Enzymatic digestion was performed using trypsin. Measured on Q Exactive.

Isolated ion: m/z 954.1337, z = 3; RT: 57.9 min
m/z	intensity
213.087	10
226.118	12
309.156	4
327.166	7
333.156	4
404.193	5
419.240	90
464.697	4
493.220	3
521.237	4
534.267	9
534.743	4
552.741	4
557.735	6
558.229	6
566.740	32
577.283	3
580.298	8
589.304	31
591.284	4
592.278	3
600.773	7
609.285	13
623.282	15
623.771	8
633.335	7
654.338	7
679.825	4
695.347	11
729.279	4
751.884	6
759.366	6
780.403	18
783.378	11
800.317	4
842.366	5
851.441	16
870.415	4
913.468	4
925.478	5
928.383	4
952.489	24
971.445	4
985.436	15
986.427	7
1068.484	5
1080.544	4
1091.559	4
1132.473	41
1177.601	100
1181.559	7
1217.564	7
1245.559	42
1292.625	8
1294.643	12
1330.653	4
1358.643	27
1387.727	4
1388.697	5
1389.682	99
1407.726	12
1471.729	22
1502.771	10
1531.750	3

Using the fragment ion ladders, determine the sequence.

A neutral mass of 2859.379 Da follows from the precursor at m/z 954.1337 with charge 3+.

y ions, from the C-terminus, starting at water plus a proton (19.018):
y(n) 419.240: +400.222 = a gap of unknown composition
y(n) 534.267: +115.027 = D
y(n) 633.335: +99.068 = V
y(n) 780.403: +147.068 = F
y(n) 851.441: +71.038 = A
y(n) 952.489: +101.048 = T
y(n) 1080.544: +128.055 = Q
y(n) 1177.601: +97.057 = P
y(n) 1292.625: +115.024 = D
y(n) 1389.682: +97.057 = P
y(n) 1502.771: +113.089 = L/I
From: last y ion; to: whole peptide (MH+); difference: 1357.62 = a gap of unknown composition

b series, read from the N-terminus, starting from a proton (1.007):
b(n) 333.156: +332.149 = a gap of unknown composition
b(n) 404.193: +71.037 = A
b(n) 654.338: +250.145 = a gap, perhaps H + L/I
b(n) 783.378: +129.040 = E
b(n) 870.415: +87.037 = S
b(n) 985.436: +115.021 = D
b(n) 1132.473: +147.037 = M(+15.99)
b(n) 1245.559: +113.086 = L/I
b(n) 1358.643: +113.084 = L/I
b(n) 1471.729: +113.086 = L/I

Partial sequence: {332.149}A{250.145}ESDM[Oxidation]LLLPDPQTAFVD{400.222}. Mass does not tell L from I, so L stands for either.

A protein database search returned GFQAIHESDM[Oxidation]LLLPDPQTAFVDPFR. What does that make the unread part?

- GFQ: calculated 332.148, observed 332.149
- IH: calculated 250.143, observed 250.145
- PFR: calculated 400.222, observed 400.222
Whole peptide: calculated 2859.390 Da, measured 2859.379.

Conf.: 99%
Marked peaks: y10 1177.601 | y12 1389.682 | y3 419.240 | b11 1245.559 | b10 1132.473 | b10++ 566.740 | y10++ 589.304 | b12 1358.643 | y8 952.489 | b13 1471.729 | y6 780.403 | y7 851.441 | b11++ 623.282 | b9 985.436 | b13-CH4SO 1407.726 | int. PQ 226.118 | b12-CH4SO 1294.643 | y12++ 695.347 | b7 783.378 | int. PD 213.087 | y13 1502.771 | y4 534.267 | y10-H2O++ 580.298 | y11 1292.625 | int. PQT 327.166 | a11 1217.564 | b6 654.338 | b11-CH4SO 1181.559 | y5 633.335 | y13++ 751.884 | b10-H2O++ 557.735 | b10-NH3++ 558.229 | b4 404.193 | y9 1080.544 | a12 1330.653 | b12++ 679.825 | b8 870.415 | b3 333.156 | int. PQT-H2O 309.156 | b9++ 493.220